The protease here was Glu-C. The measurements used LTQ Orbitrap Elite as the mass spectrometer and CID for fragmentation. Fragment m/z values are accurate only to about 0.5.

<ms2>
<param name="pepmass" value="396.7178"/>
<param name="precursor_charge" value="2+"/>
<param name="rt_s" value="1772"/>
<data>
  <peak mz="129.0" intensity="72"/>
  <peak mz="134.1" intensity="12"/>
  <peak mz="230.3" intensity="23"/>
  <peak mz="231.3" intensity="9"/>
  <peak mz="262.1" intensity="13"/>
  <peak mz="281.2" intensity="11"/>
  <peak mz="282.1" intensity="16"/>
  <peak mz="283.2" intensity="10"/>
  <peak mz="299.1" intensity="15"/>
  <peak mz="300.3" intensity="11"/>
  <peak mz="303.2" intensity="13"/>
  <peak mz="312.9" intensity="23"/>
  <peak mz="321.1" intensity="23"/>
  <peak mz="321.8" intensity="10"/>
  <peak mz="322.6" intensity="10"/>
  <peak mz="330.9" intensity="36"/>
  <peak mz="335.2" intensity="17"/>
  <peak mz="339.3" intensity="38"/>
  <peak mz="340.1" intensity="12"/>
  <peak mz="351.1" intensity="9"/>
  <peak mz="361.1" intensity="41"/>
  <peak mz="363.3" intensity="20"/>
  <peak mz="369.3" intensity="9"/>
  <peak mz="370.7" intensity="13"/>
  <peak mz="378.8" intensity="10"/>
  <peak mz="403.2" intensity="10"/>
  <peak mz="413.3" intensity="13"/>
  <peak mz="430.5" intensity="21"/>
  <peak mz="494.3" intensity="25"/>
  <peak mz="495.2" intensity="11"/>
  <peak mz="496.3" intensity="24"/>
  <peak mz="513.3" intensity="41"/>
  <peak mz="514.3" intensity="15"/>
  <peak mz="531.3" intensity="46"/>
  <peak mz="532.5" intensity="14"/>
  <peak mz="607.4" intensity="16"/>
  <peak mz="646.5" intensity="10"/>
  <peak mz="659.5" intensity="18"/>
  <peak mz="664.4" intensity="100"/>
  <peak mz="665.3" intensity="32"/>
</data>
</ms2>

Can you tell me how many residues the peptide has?
7 amino acid residues.

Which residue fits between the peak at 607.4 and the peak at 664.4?
Observed difference: 57.0. Matching residue: glycine (G). Residue mass: 57.0.

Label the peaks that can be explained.
y1 +D = 134.1; y2 +K = 262.1; y3 +T = 363.3; y4 +M = 494.3; y5 +I = 607.4; y6 +G = 664.4; b3 +KGI = 299.1; b5 +MT = 531.3; b6 +K = 659.5; b3-H2O = 281.2; b4-NH3 = 413.3; b5-H2O = 513.3; b5 M+1 = 532.5; y6 M+1 = 665.3

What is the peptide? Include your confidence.
KGIMTKD 99%

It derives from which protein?
Probable isocitrate dehydrogenase [NADP], mitochondrial (idp1, O14254), residues 400 to 406.

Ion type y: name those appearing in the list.
y1, y2, y3, y4, y5 and y6.

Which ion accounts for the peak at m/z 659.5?
m/z 659.5 = b6; the first 6 residues (KGIMTK), charge 1+.

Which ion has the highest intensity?
Peak at m/z 664.4, assigned y6: the last 6 residues (GIMTKD), charge 1+.